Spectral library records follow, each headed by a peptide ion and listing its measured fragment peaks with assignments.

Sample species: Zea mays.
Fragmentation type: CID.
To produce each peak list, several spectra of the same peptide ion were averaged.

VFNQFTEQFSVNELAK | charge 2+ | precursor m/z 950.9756
331.227	19	y3
361.180	26	b3
378.206	20	?
460.268	20	y4
489.237	59	b4
574.310	60	y5
602.249	13	?
608.311	25	a5
619.279	24	b5-NH3
636.305	69	b5
673.378	30	y6
719.338	19	b6-H2O
720.330	24	b6-NH3
737.350	28	b6
760.409	100	y7
770.877	19	y13++
819.386	20	y14-NH3++
827.895	43	y14++
848.385	16	b7-H2O
849.376	17	b7-NH3
866.394	29	b7
901.932	19	?
907.477	72	y8
941.959	29	p-H2O++
942.454	69	p-NH3++
953.482	56	?
994.452	28	b8
1035.533	50	y9
1141.517	19	b9
1164.575	35	y10
1265.621	50	y11
1412.692	24	y12
Reliability: 99%

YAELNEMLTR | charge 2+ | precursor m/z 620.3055
207.109	11	a2
228.126	10	int LN
235.105	10	b2
276.162	7	y2
364.144	25	b3
389.245	14	y3
449.233	4	a4
468.199	4	?
471.774	25	?
477.226	6	b4
520.282	24	y4
530.259	4	?
539.269	3	?
574.238	3	b5-NH3
591.267	7	b5
611.790	6	p-NH3++
631.319	4	y5-H2O
649.324	32	y5
703.282	5	b6-NH3
714.401	14	?
729.375	4	?
745.356	6	y6-H2O
746.340	8	y6-NH3
746.432	9	?
763.365	100	y6
774.333	11	?
817.850	3	?
825.442	4	?
828.438	4	?
842.450	7	?
859.426	4	y7-NH3
876.448	72	y7
887.421	3	?
915.385	3	?
942.549	32	?
987.482	9	y8-H2O
1005.488	72	y8
1016.524	34	?
1059.508	4	y9-NH3
1076.525	39	y9
Reliability: 99%